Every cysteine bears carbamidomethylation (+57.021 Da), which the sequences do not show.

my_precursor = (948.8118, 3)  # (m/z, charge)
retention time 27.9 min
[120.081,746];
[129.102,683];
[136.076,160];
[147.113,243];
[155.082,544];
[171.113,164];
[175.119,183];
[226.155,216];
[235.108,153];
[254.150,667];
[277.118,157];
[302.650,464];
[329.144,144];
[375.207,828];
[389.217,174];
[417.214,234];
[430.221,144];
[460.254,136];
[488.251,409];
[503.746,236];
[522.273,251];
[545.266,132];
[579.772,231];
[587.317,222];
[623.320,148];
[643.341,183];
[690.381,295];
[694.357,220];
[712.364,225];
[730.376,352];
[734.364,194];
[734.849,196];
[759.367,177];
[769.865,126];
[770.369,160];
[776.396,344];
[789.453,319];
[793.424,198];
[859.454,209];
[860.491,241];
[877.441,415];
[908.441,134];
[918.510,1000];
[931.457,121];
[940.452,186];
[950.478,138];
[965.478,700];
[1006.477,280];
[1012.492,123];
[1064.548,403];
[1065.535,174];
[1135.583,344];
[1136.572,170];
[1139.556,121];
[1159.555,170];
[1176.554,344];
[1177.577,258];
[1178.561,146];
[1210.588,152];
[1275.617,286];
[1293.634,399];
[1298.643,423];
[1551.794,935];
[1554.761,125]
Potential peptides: {"GGIKTDASFETSVPGVYAVGDVATFPMK": "99%"}
PTMs: none | Formula: C128H198N30O41S | Cleavages seen: 16 of 27 | Protein: monodehydroascorbate reductase (NADH) (LOC100825974, I1IT00) | Residues: 278-305 | Measured neutral mass: 2843.414 Da | Order taken from the database: G1-A7, T11-V13, P14-V16, P26-M27
Annotation: 120.081 (imm F) | 129.102 (y_1-H2O) | 136.076 (imm Y) | 147.113 (y_1) | 155.082 (int PG) | 171.113 (int GI) | 235.108 (int SF) | 254.150 (int VPG) | 277.118 (int FE) | 375.207 (y_3) | 417.214 (int PGVY) | 430.221 (b_9-H2O(2+)) | 488.251 (int PGVYA) | 503.746 (b_10(2+)) | 522.273 (y_4) | 545.266 (b_11-H2O(2+)) | 587.317 (int PGVYAV) | 623.320 (y_5) | 643.341 (b_7) | 694.357 (y_6) | 712.364 (b_8-H2O) | 730.376 (b_8) | 776.396 (y_15(2+)) | 793.424 (y_7) | 877.441 (b_9) | 908.441 (y_8) | 931.457 (b_19-H2O(2+)) | 965.478 (y_9) | 1006.477 (b_10) | 1064.548 (y_10) | 1135.583 (y_11) | 1176.554 (b_12-H2O) | 1275.617 (b_13-H2O) | 1293.634 (b_13) | 1298.643 (y_12) | 1551.794 (y_15)

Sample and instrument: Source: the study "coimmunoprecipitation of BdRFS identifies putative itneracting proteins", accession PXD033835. Sample origin: Brachypodium distachyon. Protease: trypsin. Spectra were acquired by HCD fragmentation; the instrument was Q Exactive HF.